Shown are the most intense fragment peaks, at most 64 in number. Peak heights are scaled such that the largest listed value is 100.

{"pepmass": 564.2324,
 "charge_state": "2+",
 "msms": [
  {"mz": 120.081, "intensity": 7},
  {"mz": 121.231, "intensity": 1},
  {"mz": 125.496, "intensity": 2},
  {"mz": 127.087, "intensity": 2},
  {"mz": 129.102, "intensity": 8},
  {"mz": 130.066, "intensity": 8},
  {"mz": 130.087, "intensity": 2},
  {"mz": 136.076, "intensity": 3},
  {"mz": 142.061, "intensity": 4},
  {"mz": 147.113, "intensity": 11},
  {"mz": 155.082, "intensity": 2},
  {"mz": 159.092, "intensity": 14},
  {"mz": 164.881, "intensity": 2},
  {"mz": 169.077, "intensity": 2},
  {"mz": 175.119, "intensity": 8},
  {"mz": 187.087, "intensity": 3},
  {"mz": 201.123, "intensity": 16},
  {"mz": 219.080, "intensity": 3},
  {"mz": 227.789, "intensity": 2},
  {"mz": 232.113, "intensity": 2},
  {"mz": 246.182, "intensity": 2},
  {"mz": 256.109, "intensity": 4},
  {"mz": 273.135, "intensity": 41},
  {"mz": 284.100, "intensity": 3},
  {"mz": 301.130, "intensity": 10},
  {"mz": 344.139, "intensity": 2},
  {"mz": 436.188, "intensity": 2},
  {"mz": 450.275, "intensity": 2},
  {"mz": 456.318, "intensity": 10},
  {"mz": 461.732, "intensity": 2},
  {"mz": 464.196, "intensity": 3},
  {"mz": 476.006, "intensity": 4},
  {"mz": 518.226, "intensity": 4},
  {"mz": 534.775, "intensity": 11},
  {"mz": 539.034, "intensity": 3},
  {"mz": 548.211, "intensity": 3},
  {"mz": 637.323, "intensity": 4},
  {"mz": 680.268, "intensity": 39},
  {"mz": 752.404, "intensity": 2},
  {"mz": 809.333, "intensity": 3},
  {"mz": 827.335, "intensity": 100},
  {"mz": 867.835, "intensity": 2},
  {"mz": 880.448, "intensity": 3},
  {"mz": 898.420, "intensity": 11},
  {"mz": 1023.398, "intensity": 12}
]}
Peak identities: imm F (120.081), imm W (159.092), y1+ (175.119), a2+ (273.135), b2-NH3+ (284.100), b2+ (301.130), y3+ (464.196), y4-NH3+ (548.211), y5+ (680.268), y6-H2O+ (809.333), y6+ (827.335)
Peptide call: NWFDTC[Carbamidomethyl]ER - 95%
Formula: C48H66N14O16S
Calculated monoisotopic mass: 1126.4502 Da
Error: +0.0 ppm
Explained intensity: 60%
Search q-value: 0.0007
Organism: Trichoplusia ni
Residues the ladder does not order: N1-W2, D4-T5, C6-E7

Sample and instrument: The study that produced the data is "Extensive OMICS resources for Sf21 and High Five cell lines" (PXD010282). Species listed for the study: Spodoptera frugiperda and Trichoplusia ni. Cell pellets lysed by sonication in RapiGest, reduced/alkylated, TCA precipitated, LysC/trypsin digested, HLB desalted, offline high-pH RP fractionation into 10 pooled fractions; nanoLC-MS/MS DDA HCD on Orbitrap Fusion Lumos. Conditions of this sample: strain: High Five; material: cells; extract: tryptic peptides, high pH reversed-phase prefractionated; method: MaxQuant Andromeda peak list, HCD FTMS. Protease for the digest: trypsin. Multiply charged fragments may be listed at their singly charged m/z, since the data were charge-deconvoluted.